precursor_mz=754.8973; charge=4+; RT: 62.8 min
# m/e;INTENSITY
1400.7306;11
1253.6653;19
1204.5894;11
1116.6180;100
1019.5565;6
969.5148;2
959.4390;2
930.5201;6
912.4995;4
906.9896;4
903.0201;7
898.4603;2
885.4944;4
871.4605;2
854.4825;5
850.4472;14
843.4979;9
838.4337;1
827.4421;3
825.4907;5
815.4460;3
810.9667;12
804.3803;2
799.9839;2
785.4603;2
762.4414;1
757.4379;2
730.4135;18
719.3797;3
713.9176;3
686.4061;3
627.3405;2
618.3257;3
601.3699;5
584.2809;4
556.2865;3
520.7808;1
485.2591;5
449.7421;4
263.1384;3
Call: KPVYIEISC(cam)NIADLFHPSFVRPAVPF, probability 99%
Theoretical neutral mass: 3015.5681 Da | Matched intensity: 75% | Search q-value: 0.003 | Protein match: pyruvate decarboxylase (PPAR00522_LOCUS19080, A0A7S0VED7) | Location: 162-187 | Termini: one end was not made by the enzyme | Residues the ladder does not order: K1-I5, C9-N10, A12-L14, S18-F19, R21-V24, P25-F26
Labelled peaks:
| m/z | ion |
|---|---|
| 1116.6180 | y10 |
| 1253.6653 | y11 |
| 730.4135 | b6 |
| 850.4472 | y15^2 |
| 1400.7306 | y12 |
| 1204.5894 | b10 |
| 843.4979 | b7 |
| 1019.5565 | y9 |
| 930.5201 | b8 |
| 601.3699 | b5 |
| 825.4907 | b7-H2O |
| 906.9896 | y16^2 |
| 263.1384 | y2 |
| 618.3257 | y11-H2O^2 |
| 686.4061 | y6 |
| 627.3405 | y11^2 |
| 785.4603 | y7 |

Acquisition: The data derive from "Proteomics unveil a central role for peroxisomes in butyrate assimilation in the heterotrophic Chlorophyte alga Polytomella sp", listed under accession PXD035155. Sampled organism(s): Polytomella sp. SAG 198.80. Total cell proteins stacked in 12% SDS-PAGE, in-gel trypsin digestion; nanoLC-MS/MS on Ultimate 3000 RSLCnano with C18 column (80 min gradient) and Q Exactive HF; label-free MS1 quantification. Sample details: strain: SAG 198.80; material: cells; medium: HBP medium with butyrate (1 gC/L); time: exponential growth phase. Digestion protease: trypsin. The peptides were measured on Q Exactive HF.